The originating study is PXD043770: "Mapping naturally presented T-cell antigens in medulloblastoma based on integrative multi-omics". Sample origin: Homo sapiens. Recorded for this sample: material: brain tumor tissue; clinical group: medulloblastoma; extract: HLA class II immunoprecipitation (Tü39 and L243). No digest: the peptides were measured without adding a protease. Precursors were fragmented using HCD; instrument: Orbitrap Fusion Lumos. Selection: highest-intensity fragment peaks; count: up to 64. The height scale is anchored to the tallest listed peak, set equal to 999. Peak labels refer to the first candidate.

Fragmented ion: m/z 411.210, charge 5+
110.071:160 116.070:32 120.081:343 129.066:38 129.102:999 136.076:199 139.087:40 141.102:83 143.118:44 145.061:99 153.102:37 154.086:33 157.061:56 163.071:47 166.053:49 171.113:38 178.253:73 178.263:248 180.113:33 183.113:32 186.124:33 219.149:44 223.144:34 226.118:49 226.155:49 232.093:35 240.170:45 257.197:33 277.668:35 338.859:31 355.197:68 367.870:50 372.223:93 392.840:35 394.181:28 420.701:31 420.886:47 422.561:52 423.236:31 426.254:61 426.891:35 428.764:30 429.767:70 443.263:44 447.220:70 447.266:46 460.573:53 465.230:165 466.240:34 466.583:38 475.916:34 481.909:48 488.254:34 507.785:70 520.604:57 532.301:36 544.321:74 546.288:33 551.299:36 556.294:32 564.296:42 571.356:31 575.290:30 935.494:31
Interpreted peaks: 129.102 = b2 2+, 120.081 = immonium F, 136.076 = immonium Y, 465.230 = y5, 145.061 = y2-H2O, 372.223 = b3, 447.220 = y5-H2O, 355.197 = b9 3+, 163.071 = y2, 240.170 = b2-NH3, 443.263 = b4, 564.296 = y6, 532.301 = b9 2+, 232.093 = y3-H2O, 277.668 = b5-NH3 2+, 257.197 = b2, 546.288 = y6-H2O, 571.356 = b5, 935.494 = b8
Sequence: KKDAKSNYKM(+15.99)MFVKSSGS, probability 65%; or KKDAKSNYKMM(+15.99)FVKSSGS, probability 35%
Species: Homo sapiens; Observed mass: 2051.014 Da